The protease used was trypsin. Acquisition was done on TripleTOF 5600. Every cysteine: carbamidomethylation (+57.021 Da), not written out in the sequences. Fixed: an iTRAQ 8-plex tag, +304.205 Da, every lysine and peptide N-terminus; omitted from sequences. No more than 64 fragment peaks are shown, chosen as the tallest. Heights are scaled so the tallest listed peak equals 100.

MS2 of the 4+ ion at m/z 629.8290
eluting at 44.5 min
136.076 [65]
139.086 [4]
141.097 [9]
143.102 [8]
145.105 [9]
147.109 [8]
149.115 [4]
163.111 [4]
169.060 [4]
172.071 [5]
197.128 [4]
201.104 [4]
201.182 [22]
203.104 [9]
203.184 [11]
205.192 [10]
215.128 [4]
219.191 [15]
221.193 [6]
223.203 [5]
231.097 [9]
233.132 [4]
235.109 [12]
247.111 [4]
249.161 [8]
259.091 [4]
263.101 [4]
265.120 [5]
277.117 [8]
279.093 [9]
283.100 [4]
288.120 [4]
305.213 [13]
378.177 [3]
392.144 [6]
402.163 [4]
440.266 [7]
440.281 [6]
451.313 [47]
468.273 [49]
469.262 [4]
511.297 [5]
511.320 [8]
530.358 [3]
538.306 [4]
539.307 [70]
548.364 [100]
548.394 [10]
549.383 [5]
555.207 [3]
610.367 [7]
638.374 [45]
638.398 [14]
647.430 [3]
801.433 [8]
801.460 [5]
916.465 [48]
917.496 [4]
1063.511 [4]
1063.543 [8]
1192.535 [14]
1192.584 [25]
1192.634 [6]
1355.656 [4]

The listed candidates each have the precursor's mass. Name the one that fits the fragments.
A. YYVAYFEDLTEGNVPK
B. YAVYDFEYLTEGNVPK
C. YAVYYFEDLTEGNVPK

Answer: B
Matched b and y ions by option: 6 for A, 11 for B and 8 for C.

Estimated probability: 0.99
Peaks accounted for: 136.076 immonium Y, 172.071 int(GN), 197.128 int(VP), 231.097 int(TE), 263.101 int(DF), 277.117 int(FE), 279.093 int(YD), 392.144 int(DFE), 440.281 a1, 451.313 y1, 468.273 b1, 511.320 a2, 530.358 y2-H2O, 539.307 b2, 548.364 y2, 638.374 b3, 647.430 y3, 801.433 b4, 801.460 y5-NH3, 916.465 b5, 1063.543 b6, 1192.584 b7, 1355.656 b8